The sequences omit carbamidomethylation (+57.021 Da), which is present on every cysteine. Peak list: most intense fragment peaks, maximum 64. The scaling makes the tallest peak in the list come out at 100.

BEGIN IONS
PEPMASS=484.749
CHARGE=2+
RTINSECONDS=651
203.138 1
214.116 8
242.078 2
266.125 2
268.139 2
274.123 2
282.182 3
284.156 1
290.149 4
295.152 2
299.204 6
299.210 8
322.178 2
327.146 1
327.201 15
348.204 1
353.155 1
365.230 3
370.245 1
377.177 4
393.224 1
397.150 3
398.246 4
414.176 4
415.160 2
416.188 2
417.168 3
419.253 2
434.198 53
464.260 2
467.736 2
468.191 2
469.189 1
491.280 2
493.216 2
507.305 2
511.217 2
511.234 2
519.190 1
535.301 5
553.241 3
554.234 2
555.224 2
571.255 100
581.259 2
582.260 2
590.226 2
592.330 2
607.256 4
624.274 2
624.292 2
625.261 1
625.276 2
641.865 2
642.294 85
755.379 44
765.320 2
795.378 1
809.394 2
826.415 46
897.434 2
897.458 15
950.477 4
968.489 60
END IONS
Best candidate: AAALAHGSDR, 0.99
Modified residues: none
Chemical formula: C39H65N15O14
Theoretical neutral mass: 967.4835 Da
Intensity explained: 84%
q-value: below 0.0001
Organism: Caulobacter vibrioides
Neutral mass: 967.483 Da
Annotated peaks: 290.149 y(2) | 377.177 y(3) | 434.198 y(4) | 571.255 y(5) | 642.294 y(6) | 755.379 y(7) | 826.415 y(8) | 897.458 y(9) | 214.116 b(3) | 327.201 b(4) | 398.246 b(5) | 535.301 b(6) | 592.330 b(7) | 416.188 y(4)-H2O | 417.168 y(4)-NH3 | 553.241 y(5)-H2O | 554.234 y(5)-NH3 | 624.292 y(6)-H2O | 625.276 y(6)-NH3 | 809.394 y(8)-NH3 | 370.245 a(5) | 507.305 a(6) | 968.489 prec | 266.125 int AHG | 353.155 int AHGS | 393.224 int ALAH

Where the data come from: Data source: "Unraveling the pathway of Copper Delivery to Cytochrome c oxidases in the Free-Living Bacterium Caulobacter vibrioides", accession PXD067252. Source species: Caulobacter vibrioides NA1000. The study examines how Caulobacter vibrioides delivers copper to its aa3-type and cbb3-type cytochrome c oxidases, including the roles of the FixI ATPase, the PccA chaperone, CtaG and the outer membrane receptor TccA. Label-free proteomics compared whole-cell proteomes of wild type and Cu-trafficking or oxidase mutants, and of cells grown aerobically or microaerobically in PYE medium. Sample details: strain: NA1000; material: whole cells. The protease here was trypsin. Source instrument: timsTOF Pro.